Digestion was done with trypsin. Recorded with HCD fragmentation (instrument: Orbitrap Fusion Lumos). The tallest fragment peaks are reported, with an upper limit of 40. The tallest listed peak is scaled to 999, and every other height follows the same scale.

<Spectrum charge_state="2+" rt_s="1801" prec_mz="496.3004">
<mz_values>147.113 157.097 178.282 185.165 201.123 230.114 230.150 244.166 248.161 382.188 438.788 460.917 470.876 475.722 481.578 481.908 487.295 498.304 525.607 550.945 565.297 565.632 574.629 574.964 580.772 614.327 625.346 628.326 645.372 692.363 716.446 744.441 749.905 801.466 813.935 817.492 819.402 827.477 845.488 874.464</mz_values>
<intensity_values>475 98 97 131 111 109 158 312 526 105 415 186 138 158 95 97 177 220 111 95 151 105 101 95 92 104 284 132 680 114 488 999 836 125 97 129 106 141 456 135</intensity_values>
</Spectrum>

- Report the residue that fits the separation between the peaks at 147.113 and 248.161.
  The difference is 101.048, which corresponds to threonine (T), residue mass 101.048.

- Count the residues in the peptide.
  Length: 8 residues.

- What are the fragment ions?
  y1 (147.11) | y2 (248.16) | y7^2+ (438.79) | b4 (498.30) | b5 (645.37) | b6 (744.44) | b7 (845.49) | y2-H2O (230.15) | b7-H2O (827.48) | a6 (716.45) | a7 (817.49) | prec-H2O^2+ (487.30) | internal VT (201.12)

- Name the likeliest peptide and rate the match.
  {"DRIIFVTK": 0.99}

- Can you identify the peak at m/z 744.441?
  The peak at m/z 744.441 belongs to b6, i.e. the first 6 residues (DRIIFV), charge 1+.

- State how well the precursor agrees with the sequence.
  m/z (calc) = 496.3004; error = 0.0 ppm.